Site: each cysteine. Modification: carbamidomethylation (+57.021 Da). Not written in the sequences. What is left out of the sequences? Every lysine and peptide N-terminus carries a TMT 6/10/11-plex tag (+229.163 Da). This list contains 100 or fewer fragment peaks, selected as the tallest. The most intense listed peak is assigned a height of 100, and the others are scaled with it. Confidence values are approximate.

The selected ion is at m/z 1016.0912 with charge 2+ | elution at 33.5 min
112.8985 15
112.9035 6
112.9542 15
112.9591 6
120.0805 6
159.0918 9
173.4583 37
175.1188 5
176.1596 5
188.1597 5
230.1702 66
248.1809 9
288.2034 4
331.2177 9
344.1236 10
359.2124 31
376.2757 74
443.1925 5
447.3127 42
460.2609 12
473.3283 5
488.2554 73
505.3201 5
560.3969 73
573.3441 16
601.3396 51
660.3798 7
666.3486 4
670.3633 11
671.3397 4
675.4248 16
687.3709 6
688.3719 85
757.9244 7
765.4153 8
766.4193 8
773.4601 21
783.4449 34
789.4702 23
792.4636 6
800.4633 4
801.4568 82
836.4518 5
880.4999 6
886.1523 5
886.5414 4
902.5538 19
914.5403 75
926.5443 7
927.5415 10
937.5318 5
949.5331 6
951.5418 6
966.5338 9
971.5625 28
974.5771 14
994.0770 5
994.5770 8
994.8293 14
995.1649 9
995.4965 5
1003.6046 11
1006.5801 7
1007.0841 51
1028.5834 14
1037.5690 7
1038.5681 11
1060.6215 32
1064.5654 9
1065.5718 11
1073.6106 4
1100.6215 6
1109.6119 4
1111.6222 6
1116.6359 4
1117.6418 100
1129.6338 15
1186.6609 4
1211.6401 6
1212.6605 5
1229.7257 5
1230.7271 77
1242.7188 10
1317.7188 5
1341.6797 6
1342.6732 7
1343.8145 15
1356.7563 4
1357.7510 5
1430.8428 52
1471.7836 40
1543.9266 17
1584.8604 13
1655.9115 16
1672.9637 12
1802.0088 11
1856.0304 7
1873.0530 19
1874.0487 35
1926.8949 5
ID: EEISILGGTLNDLAK - very strong, 99%
Calculated mass: 2030.1665 Da; Precursor mass error: +0.7 ppm; Share of listed intensity explained: 74%; Source protein: Testis-specific gene 10 protein (TSGA10, Q9BZW7); Residues: 254-268; Protein's organism: Homo sapiens; Order not shown by the fragments: none
Peak identities: 230.1702 cleaved tag; 331.2177 a1; 359.2124 b1; 376.2757 y1; 447.3127 y2; 460.2609 a2; 488.2554 b2; 560.3969 y3; 573.3441 a3; 601.3396 b3; 660.3798 a4; 670.3633 b4-H2O; 675.4248 y4; 688.3719 b4; 773.4601 a5; 783.4449 b5-H2O; 789.4702 y5; 801.4568 b5; 886.5414 a6; 902.5538 y6; 914.5403 b6; 971.5625 b7; 1003.6046 y7; 1007.0841 precursor-H2O 2+; 1028.5834 b8; 1060.6215 y8; 1100.6215 y9-NH3; 1111.6222 b9-H2O; 1117.6418 y9; 1129.6338 b9; 1230.7271 y10; 1242.7188 b10; 1343.8145 y11; 1356.7563 b11; 1357.7510 b11 isotope; 1430.8428 y12; 1471.7836 b12; 1543.9266 y13; 1584.8604 b13; 1655.9115 b14; 1672.9637 y14

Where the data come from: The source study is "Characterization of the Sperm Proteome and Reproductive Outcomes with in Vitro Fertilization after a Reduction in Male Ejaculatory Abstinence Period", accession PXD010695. Organism(s): Homo sapiens. Experimental condition: material: sperm from semen; clinical group: normal. Proteolysis: trypsin. Instrument: Orbitrap Fusion (fragmentation by HCD).